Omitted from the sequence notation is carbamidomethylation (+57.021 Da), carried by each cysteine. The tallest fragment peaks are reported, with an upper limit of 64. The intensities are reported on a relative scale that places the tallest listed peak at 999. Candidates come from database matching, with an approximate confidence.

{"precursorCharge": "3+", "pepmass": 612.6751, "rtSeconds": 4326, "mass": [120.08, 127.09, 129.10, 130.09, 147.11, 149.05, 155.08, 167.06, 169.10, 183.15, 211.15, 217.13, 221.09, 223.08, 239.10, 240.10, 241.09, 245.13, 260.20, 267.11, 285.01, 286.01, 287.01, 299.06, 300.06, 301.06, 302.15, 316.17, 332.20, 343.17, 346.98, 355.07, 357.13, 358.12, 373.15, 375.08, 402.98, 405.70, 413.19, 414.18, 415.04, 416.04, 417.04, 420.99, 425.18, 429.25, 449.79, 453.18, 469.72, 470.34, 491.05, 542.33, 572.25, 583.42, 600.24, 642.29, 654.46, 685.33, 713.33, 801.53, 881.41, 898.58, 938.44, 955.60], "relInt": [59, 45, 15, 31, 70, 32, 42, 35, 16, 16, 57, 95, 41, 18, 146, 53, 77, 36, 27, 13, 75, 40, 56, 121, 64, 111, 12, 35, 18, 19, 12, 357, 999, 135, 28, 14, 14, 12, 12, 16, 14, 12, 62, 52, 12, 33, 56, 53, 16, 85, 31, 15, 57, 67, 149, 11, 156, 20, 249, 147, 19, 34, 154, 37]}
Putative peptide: ADEHFLPAGPFAILPLK
Assignment confidence: 99%
Modified residues: none; Molecular formula: C89H134N20O22; Monoisotopic mass: 1834.9982 Da; Precursor error: +2.9 ppm; Share of listed intensity explained: 36%; Species: Brucella abortus; Precursor neutral mass: 1835.003 Da; Residues whose order the peaks leave open: A1-H4, L14-P15
Ion assignments: 120.08 is imm F, 129.10 is y1-H2O, 130.09 is y1-NH3, 147.11 is y1, 260.20 is y2, 302.15 is int GPF, 316.17 is int PFA, 332.20 is int FAI, 405.70 is b7(2+), 414.18 is int EHF, 425.18 is a4, 429.25 is int FLPA, 449.79 is y8(2+), 453.18 is b4, 469.72 is b9(2+), 470.34 is y4, 542.33 is int PFAIL, 572.25 is a5, 583.42 is y5, 600.24 is b5, 654.46 is y6, 685.33 is a6, 713.33 is b6, 801.53 is y7, 881.41 is b8, 898.58 is y8, 938.44 is b9, 955.60 is y9

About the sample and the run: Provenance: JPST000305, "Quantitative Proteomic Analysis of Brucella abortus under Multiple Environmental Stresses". Biological source: Brucella abortus. Cells were washed, sonicated in lysis buffer, then proteins were reduced, alkylated and trypsin-digested in solution. Nano-LC C18, 195 min gradient, Q Exactive HF, data-dependent top-15 HCD, label-free quantification with Proteome Discoverer/SEQUEST. Proteins were subjected to digestion with trypsin.